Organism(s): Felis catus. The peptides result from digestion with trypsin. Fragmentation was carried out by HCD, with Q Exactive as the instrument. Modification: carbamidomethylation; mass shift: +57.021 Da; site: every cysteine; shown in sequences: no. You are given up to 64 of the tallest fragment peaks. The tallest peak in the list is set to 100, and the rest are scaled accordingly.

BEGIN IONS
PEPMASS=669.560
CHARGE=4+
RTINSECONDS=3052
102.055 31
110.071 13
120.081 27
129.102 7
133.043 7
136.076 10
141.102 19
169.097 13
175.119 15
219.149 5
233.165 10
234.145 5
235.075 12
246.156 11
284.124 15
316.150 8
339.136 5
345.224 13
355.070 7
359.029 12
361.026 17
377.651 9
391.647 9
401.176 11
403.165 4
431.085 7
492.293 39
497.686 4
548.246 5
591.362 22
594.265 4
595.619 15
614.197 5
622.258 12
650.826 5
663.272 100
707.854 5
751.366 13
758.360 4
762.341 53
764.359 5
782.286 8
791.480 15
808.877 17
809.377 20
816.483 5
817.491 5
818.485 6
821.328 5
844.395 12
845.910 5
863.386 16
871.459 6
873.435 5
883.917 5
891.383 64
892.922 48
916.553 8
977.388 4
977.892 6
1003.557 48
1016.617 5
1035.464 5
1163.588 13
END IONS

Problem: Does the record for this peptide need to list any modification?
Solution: No, nothing to report.

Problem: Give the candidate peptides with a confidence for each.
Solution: REDFDVEPADSGGHCPDSLVFVAR
Certainty: confident, 99%
Alternative assignments: none

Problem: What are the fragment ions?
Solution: 102.055 is Imm-E | 110.071 is Imm-H | 120.081 is Imm-F | 133.043 is Imm-C(cam) | 141.102 is PA-28 internal | 169.097 is PA internal | 175.119 is y1 | 246.156 is y2 | 284.124 is PAD internal | 316.150 is DSL internal | 345.224 is y3 | 401.176 is b3 | 492.293 is y4 | 548.246 is b4 | 591.362 is y5 | 595.619 is y17^3 | 622.258 is b11-18^2 | 650.826 is y11^2 | 663.272 is b5 | 707.854 is y13^2 | 751.366 is y14^2 | 762.341 is b6 | 791.480 is y7 | 808.877 is y15^2 | 809.377 is y15^2 13C | 844.395 is y16^2 | 863.386 is a7 | 883.917 is y17-18^2 | 891.383 is b7 | 892.922 is y17^2 | 977.388 is b18-18^2 | 977.892 is b18-18^2 13C | 1003.557 is y9 | 1163.588 is y10

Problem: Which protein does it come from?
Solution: Complement C1s (C1S, A0ABI7YR20), residues 226 to 249.

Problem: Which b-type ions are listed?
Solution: b3, b4, b5, b6 and b7.